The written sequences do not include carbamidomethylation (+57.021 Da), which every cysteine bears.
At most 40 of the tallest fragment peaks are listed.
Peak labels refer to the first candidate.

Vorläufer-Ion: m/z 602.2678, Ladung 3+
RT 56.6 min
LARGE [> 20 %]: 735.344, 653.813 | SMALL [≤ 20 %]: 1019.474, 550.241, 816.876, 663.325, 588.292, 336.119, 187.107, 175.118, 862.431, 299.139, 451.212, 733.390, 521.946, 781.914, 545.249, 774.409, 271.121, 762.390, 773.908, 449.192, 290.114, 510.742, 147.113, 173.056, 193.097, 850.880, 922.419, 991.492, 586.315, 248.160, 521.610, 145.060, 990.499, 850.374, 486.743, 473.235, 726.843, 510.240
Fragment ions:
175.12,y1+
449.19,y3+
550.24,y4+
663.33,y5+
762.39,y6+
922.42,y7+
1019.47,y8+
510.24,y8++
588.29,y9++
653.81,y10++
735.34,y11++
816.88,y12++
173.06,b2+
336.12,b3+
145.06,a2+
451.21,YMR internal
First choice: DGYYMRPCVLTNCR
Conf.: 99%
Next best: n/a
Chemical formula: C75H117N23O23S3
Mass error: -2.2 ppm
Share of listed intensity explained: 74%
Backbone bonds with an ion: 11 of 13
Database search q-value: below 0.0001
Protein: 4-trimethylaminobutyraldehyde dehydrogenase (ALDH9A1, P49189)
Observed mass: 1803.782 Da
Order taken from the database: D1-G2, N12-C13
Likely co-fragmented peptide: DVQEFIDNPK, 2+, precursor 602.79. Ions: y1+ 147.11, y4+ 473.24, y5+ 586.32, y6+ 733.39, y7+ 862.43

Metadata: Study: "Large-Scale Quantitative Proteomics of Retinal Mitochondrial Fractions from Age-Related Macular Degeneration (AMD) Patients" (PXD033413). Taxonomy: Homo sapiens. Sample conditions: material: retinal pigment epithelium, organelle-enriched fraction; clinical group: no AMD (Minnesota Grading System stage 1). The peptides come from proteins digested with trypsin. Instrument = Orbitrap Fusion Lumos.